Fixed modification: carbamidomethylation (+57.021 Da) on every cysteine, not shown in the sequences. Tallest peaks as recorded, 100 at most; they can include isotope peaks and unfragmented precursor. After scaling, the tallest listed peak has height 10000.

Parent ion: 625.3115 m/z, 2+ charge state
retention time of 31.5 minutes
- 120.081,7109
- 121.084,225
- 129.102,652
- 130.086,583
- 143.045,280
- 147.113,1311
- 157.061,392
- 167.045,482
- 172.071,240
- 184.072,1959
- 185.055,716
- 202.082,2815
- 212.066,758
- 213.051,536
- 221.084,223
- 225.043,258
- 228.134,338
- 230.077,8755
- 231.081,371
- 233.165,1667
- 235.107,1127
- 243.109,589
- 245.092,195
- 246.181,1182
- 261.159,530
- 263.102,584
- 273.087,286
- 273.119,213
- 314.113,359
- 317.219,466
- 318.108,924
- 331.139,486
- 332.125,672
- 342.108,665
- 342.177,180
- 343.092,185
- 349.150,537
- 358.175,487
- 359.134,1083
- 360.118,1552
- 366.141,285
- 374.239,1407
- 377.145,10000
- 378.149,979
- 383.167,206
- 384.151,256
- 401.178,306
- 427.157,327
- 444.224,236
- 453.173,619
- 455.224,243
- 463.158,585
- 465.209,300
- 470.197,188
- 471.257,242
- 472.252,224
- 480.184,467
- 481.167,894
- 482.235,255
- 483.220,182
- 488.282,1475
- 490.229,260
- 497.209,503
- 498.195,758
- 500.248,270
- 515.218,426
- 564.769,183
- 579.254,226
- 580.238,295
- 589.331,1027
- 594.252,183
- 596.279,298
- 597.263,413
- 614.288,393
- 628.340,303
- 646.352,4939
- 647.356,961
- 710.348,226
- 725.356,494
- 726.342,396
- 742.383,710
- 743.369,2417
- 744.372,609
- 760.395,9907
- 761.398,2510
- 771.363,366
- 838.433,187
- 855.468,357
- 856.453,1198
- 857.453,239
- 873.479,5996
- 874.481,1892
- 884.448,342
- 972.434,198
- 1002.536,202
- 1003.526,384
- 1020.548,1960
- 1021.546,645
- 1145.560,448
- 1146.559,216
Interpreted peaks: 147.113 y1, 246.181 y2, 317.219 y3, 374.239 y4, 488.282 y5, 589.331 y6, 646.352 y7, 760.395 y8, 873.479 y9, 1020.548 y10, 230.077 b2, 377.145 b3, 490.229 b4, 129.102 y1-H2O, 130.086 y1-NH3, 471.257 y5-NH3, 628.340 y7-H2O, 742.383 y8-H2O, 743.369 y8-NH3, 855.468 y9-H2O, 856.453 y9-NH3, 1002.536 y10-H2O, 1003.526 y10-NH3, 212.066 b2-H2O, 213.051 b2-NH3, 359.134 b3-H2O, 360.118 b3-NH3, 202.082 a2, 349.150 a3, 172.071 internal-NG, 228.134 internal-LN, 233.165 internal-FL-CO, 235.107 internal-DF-CO, 243.109 internal-NGA, 261.159 internal-FL, 263.102 internal-DF, 273.119 internal-NGT, 342.177 internal-NGAV, 120.081 immonium F, 121.084 immonium F isotope, 231.081 b2 isotope, 378.149 b3 isotope, 647.356 y7 isotope, 744.372 y8-NH3 isotope, 761.398 y8 isotope, 857.453 y9-NH3 isotope, 874.481 y9 isotope, 1021.546 y10 isotope
Peptide matches: {"NDFLNGTNGAVK": "secure"}
Formula: C53H84N16O19
Precursor mass error: -1.1 ppm

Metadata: Cleavage enzyme: trypsin. Run on Orbitrap Fusion.